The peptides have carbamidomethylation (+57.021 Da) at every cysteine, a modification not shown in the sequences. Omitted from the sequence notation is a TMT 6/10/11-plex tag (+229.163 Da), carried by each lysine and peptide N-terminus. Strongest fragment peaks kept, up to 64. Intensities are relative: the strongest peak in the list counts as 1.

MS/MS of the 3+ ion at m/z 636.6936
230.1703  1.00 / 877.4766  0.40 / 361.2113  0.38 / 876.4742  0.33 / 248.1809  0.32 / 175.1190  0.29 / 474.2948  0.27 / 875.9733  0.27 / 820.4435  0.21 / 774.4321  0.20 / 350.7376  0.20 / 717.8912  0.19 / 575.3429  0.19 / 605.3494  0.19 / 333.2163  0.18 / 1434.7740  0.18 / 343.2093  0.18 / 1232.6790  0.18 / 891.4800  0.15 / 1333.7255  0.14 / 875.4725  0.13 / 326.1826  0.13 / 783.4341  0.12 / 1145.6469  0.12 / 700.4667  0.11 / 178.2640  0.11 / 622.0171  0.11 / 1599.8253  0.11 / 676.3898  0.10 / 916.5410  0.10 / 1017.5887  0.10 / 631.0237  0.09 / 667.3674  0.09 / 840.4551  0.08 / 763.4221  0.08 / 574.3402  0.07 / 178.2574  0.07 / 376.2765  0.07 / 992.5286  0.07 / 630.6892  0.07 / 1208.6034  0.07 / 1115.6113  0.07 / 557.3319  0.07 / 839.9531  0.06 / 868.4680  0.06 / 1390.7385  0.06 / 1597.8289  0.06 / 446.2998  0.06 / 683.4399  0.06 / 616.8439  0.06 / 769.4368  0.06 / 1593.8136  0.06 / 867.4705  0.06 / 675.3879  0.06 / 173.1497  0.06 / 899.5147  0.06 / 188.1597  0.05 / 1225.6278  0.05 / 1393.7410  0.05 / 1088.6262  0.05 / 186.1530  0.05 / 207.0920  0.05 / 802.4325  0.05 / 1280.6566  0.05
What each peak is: 175.12: y1 | 230.17: intact tag | 326.18: y3-NH3 | 333.22: a1 | 343.21: y3 | 350.74: y4(2+) | 361.21: b1 | 446.30: a2 | 474.29: b2 | 557.33: b3-H2O | 574.34: int SEK | 575.34: b3 | 616.84: y10(2+) | 630.69: prec-H2O(3+) | 631.02: prec-H2O(3+) iso1 | 667.37: y11(2+) | 675.39: int TSEK | 676.39: b4 | 683.44: y4-NH3 | 700.47: y4 | 717.89: y12(2+) | 763.42: b5 | 774.43: y13(2+) | 783.43: b11(2+) | 802.43: b6-H2O | 820.44: b6 | 891.48: b7 | 899.51: y6-NH3 | 916.54: y6 | 992.53: b8 | 1017.59: y7 | 1088.63: y8 | 1145.65: y9 | 1208.60: b10 | 1232.68: y10 | 1333.73: y11 | 1434.77: y12
Candidate peptides:
- MITTSGATSEKPAR, probability 99%
Calculated monoisotopic mass: 1907.0552 Da
Mass error: +2.0 ppm
Share of listed intensity explained: 65%
Bonds covered: 11 of 13
Source protein: Mitogen-activated protein kinase kinase kinase 7 (Map3k7, A0A9J7FFS7)
Position in protein: 464-477
Precursor neutral mass: 1907.059 Da
Order not fixed by the main ion series: S9-E10, P12-A13

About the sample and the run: Origin (species): Cricetulus griseus. Recorded for this sample: tmt channels: CHO-K1-IgG cells, CHL-YN-IgG cells, lung tissue (triplicates); fraction: 12. Proteins were digested with trypsin. These are HCD spectra acquired on Orbitrap Fusion Lumos.